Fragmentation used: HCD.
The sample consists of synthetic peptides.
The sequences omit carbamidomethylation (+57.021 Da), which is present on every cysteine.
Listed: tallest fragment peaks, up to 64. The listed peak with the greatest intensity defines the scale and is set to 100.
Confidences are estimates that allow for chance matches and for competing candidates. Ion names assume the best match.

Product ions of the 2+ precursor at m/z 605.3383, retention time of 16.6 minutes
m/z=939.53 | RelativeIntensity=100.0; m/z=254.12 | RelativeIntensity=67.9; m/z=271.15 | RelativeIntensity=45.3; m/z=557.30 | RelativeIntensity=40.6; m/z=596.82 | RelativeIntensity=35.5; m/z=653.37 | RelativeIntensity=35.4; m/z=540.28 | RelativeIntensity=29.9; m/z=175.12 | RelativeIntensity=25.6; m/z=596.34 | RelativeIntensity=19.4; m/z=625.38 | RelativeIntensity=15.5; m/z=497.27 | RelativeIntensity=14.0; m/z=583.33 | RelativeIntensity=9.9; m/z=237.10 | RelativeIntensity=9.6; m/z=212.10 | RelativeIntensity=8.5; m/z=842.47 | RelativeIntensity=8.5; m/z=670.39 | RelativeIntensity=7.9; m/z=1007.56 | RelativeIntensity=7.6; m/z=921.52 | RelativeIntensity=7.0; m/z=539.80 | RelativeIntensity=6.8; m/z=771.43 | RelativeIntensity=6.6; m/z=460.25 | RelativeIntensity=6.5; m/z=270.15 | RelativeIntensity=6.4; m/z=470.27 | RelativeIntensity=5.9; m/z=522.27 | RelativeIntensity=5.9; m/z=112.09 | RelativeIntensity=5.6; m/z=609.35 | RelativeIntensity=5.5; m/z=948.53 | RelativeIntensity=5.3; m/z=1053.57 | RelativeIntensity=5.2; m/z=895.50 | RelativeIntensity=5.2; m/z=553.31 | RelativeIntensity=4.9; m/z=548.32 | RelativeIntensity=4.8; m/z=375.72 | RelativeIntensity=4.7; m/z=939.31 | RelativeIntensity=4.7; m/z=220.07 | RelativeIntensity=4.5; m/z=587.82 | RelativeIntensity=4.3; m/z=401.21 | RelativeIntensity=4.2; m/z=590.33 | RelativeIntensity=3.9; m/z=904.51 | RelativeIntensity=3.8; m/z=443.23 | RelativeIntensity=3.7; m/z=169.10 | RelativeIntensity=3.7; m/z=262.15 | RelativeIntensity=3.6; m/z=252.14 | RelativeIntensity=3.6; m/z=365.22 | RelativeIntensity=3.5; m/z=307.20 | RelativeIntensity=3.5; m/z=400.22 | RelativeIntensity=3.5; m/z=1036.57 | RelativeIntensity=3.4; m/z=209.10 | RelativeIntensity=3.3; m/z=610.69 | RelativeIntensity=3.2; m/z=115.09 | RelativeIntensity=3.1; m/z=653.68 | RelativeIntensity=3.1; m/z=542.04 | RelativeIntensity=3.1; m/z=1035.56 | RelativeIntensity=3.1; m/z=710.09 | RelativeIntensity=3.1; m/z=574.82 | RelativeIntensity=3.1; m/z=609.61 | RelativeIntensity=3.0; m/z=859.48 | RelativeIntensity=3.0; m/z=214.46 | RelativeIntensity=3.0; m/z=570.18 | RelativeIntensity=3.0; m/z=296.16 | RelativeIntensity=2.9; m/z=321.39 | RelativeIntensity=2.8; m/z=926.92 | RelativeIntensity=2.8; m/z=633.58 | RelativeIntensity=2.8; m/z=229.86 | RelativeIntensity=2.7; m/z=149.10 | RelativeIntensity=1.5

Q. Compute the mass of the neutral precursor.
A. From (m/z − 1.00728) × 2 we get 1208.662 Da.

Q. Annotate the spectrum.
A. 175.12 = y1+, 262.15 = y2+, 460.25 = y4+, 557.30 = y5+, 670.39 = y6+, 771.43 = y7+, 842.47 = y8+, 939.53 = y9+, 470.27 = y9++, 548.32 = y10++, 271.15 = b2+, 653.37 = b6+, 375.72 = b7++, 948.53 = b9+, 1035.56 = b10+, 443.23 = y4-NH3+, 270.15 = y5-H2O++, 921.52 = y9-H2O+, 539.80 = y10-NH3++, 254.12 = b2-NH3+, 522.27 = b5-H2O+, 625.38 = a6+, 1007.56 = a10+, 596.34 = p-H2O++, 596.82 = p-NH3++, 169.10 = internal PA, 296.16 = internal PPT, 112.09 = immonium R-NH3, 1036.57 = b10+ 13C

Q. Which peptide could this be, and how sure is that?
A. NRPATLPPTSR (very strong)

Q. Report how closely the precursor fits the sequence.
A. The error is -0.4 ppm, given a calculated m/z of 605.3386.

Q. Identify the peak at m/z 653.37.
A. For m/z 653.37, the assignment is b6+: the first 6 residues (NRPATL), charge 1+.

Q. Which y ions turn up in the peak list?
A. y1, y2, y4, y5, y6, y7, y8, y9 and y10.

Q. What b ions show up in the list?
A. b2, b6, b7, b9 and b10.